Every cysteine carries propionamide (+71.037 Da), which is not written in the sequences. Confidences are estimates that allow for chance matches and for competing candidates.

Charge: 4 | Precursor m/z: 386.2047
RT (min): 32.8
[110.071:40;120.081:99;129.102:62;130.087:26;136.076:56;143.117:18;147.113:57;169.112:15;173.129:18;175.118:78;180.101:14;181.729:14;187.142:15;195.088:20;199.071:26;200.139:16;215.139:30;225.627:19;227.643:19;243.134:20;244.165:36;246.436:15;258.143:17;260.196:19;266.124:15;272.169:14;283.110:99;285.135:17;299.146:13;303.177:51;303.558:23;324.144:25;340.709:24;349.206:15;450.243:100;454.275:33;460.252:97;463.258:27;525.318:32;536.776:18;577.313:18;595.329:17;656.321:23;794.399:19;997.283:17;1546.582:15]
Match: LENLM(+15.99)LDKDGHIK, probability 99%
Modified residues: oxidation on M5; Mass error: -1.4 ppm; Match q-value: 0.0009
Assignments: 147.113 (y1) | 260.196 (y2) | 454.275 (y4) | 227.643 (y4++) | 349.206 (y6++) | 463.258 (y8++) | 536.776 (y9++) | 243.134 (b2) | 129.102 (y1-H2O) | 130.087 (y1-NH3) | 215.139 (a2) | 110.071 (imm. H)

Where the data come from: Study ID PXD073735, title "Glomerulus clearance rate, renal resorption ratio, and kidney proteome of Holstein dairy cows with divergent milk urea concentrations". This one is from Bos taurus. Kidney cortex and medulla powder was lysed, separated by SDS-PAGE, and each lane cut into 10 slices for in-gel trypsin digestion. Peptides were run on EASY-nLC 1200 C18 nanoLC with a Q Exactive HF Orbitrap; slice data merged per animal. Experimental condition: strain: German Holstein; material: kidney cortex and medulla; medium: total mixed ration, 15% crude protein. Proteins were cut into peptides with trypsin. Source instrument: Q Exactive HF.